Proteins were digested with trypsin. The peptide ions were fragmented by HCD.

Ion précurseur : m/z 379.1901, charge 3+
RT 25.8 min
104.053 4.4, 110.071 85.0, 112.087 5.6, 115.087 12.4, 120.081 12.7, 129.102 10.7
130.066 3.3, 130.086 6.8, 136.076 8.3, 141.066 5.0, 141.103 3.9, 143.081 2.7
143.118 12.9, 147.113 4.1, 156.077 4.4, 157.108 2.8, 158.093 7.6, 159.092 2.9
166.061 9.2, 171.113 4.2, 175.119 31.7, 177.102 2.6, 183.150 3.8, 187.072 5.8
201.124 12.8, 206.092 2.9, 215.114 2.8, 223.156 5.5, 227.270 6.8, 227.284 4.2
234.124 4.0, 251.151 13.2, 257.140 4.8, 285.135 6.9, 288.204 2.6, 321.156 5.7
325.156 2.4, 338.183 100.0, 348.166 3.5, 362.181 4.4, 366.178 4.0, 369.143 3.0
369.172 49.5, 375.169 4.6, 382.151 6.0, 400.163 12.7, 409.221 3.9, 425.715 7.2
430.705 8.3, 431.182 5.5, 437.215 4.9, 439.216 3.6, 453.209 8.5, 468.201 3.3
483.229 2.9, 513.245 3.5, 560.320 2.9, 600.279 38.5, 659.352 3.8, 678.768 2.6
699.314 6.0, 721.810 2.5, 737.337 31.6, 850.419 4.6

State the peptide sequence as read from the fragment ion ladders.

The 3+ precursor at m/z 379.1901 corresponds to a neutral mass of 1134.548 Da.

For the y series, read from the C-terminus and start from water plus a proton (19.018):
y1 175.119: +156.101 = R
y2 338.183: +163.064 = Y
y3 453.209: +115.026 = D
y4 600.279: +147.070 = F
y5 737.337: +137.058 = H
y6 850.419: +113.082 = L/I
End of the y ladder to MH+: 285.14 = a gap (could be E + R, or V + W, in either order)

These steps get as far as [285.14]LHFDYR, leaving the gaps open. I and L are not distinguished.

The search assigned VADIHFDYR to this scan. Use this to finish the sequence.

285.14 Da is VAD, whose residues add up to 285.132.
Total: 1134.546 Da calculated, 1134.548 Da from the precursor.

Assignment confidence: 99%
Annotated peaks:
175.12 → y(1)+
338.18 → y(2)+
453.21 → y(3)+
600.28 → y(4)+
737.34 → y(5)+
369.17 → y(5)++
850.42 → y(6)+
425.72 → y(6)++
483.23 → y(7)++
171.11 → b(2)+
157.11 → y(1)-H2O+
158.09 → y(1)-NH3+
321.16 → y(2)-NH3+
143.12 → a(2)+
187.07 → internal AD
223.16 → internal IH-CO
251.15 → internal IH
257.14 → internal HF-CO
285.14 → internal HF
366.18 → internal DIH
400.16 → internal HFD
437.22 → internal ADIH
513.25 → internal DIHF
110.07 → imm H
112.09 → imm R-NH3
120.08 → imm F
136.08 → imm Y